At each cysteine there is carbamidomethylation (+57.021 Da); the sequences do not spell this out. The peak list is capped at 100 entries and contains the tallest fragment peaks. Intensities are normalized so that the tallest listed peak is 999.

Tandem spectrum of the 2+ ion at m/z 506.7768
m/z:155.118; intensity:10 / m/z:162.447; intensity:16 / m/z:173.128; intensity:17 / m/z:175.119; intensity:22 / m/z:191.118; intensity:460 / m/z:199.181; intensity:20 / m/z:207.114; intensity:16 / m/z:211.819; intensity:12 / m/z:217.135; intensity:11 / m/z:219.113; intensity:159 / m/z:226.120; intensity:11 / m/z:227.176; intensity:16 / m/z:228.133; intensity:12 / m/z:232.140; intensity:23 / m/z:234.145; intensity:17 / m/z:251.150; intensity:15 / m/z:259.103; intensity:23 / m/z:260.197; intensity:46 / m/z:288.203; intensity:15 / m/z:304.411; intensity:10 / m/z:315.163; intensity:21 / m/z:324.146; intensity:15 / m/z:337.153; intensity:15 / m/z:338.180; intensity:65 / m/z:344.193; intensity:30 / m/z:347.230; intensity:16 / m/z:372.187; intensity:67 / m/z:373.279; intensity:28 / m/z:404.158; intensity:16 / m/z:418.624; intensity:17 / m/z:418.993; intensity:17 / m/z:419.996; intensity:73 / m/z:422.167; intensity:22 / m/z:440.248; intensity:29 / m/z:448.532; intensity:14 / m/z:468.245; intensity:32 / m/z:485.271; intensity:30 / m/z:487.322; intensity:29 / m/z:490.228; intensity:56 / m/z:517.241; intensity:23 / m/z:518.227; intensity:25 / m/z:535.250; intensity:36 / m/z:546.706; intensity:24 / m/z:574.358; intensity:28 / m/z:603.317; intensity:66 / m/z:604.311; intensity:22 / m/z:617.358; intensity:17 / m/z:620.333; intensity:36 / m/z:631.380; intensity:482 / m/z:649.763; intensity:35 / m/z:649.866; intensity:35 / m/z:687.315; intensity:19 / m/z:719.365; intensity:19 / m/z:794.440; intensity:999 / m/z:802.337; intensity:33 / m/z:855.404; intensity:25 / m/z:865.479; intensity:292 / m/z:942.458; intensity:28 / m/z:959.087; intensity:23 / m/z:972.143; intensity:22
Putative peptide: FAYGSNLLK - confident
Molecular formula: C48H73N11O13
Share of listed intensity explained: 70%
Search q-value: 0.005
Measured neutral mass: 1011.539 Da
Termini: one end was not made by the enzyme
Order taken from the database: L8-K9
What each peak is:
- 191.118: a2
- 199.181: internal LL-CO
- 219.113: b2
- 227.176: internal LL
- 228.133: internal NL
- 259.103: internal GSN
- 260.197: y2
- 372.187: internal GSNL
- 373.279: y3
- 422.167: internal YGSN
- 487.322: y4
- 574.358: y5
- 631.380: y6
- 794.440: y7
- 865.479: y8

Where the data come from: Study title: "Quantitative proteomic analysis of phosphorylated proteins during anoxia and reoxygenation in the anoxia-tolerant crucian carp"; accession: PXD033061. The origin of the sample is Carassius carassius. Conditions of this sample: material: brain; extract: phosphopeptides (TiO2 enrichment). The proteins were cleaved with trypsin. The experiment used Q Exactive as its mass spectrometer.